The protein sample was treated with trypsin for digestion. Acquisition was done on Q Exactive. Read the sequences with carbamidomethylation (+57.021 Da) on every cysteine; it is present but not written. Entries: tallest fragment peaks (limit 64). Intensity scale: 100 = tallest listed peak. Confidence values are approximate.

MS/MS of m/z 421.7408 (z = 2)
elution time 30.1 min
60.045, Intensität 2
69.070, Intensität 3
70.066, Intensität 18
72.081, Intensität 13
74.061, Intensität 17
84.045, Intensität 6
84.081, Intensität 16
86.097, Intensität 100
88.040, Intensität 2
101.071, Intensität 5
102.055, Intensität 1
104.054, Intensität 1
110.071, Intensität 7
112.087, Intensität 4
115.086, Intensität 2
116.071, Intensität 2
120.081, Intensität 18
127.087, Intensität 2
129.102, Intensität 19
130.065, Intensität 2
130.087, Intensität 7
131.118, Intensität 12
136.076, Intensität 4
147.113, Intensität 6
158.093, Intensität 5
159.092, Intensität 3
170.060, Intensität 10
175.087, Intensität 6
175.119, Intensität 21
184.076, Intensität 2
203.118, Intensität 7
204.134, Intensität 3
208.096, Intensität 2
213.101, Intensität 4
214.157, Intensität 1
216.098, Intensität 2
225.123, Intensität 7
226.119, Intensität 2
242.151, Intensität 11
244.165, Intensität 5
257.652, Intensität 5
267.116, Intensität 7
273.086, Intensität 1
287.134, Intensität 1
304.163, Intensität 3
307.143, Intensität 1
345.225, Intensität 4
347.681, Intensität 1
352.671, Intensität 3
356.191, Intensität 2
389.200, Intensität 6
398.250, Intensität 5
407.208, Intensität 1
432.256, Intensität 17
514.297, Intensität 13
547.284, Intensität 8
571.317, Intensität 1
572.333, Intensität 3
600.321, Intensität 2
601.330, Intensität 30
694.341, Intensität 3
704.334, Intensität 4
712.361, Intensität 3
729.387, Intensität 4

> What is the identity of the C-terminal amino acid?
The residue is arginine (R).

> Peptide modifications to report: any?
Negative.

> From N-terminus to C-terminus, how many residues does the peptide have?
A total of 7 residues.

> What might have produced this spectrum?
IQSPIER - secure

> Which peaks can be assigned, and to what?
60.045: imm. S, 70.066: imm. P, 84.045: imm. E-H2O, 86.097: imm. L/I, 101.071: imm. Q, 102.055: imm. E, 112.087: imm. R-NH3, 158.093: y1-NH3+, 175.119: y1+, 214.157: a2+, 216.098: internal QS, 225.123: b2-NH3+, 242.151: b2+, 257.652: y4++, 287.134: y2-NH3+, 304.163: y2+, 356.191: y6-H2O++, 514.297: y4+, 601.330: y5+, 712.361: y6-NH3+, 729.387: y6+

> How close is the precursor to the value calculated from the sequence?
The deviation from the calculated m/z of 421.7402 is +1.5 ppm.